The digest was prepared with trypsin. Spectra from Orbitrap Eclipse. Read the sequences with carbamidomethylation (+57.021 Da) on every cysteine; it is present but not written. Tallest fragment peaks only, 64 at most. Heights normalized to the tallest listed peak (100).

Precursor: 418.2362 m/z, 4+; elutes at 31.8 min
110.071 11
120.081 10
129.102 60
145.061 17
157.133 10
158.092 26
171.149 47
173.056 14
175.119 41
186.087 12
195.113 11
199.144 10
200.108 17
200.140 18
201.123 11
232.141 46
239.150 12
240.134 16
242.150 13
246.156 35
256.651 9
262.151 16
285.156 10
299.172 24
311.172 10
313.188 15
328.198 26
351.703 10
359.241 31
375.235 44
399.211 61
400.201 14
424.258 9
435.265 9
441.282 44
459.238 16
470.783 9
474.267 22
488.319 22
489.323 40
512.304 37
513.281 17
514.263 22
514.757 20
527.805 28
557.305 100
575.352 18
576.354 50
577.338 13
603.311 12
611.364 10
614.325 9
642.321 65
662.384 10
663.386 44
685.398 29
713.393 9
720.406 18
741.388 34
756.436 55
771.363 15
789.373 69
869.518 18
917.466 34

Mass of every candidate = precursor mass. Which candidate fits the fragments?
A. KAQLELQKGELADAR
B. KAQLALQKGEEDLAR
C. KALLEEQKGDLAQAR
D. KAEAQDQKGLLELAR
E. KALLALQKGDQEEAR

(B)
Match counts for b and y ions: 5 for A, 11 for B, 4 for C, 5 for D and 3 for E.

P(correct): 0.99
What each peak is: y(1)-17 = 158.092, y(1) = 175.119, b(2) = 200.140, y(2) = 246.156, b(3)-17 = 311.172, b(3) = 328.198, y(3) = 359.241, b(4)-17 = 424.258, b(4) = 441.282, y(8)(2+) = 459.238, y(4) = 474.267, y(9)-18(2+) = 514.263, y(9)-17(2+) = 514.757, y(5) = 603.311, y(7)-18 = 771.363, y(7) = 789.373, y(8) = 917.466
Likely interfering peptide: VVNALAKPIDGR (3+), giving b(2) = 199.144, y(2) = 232.141, b(3) = 313.188, y(5) = 557.305, y(6) = 685.398, y(7) = 756.436, y(8) = 869.518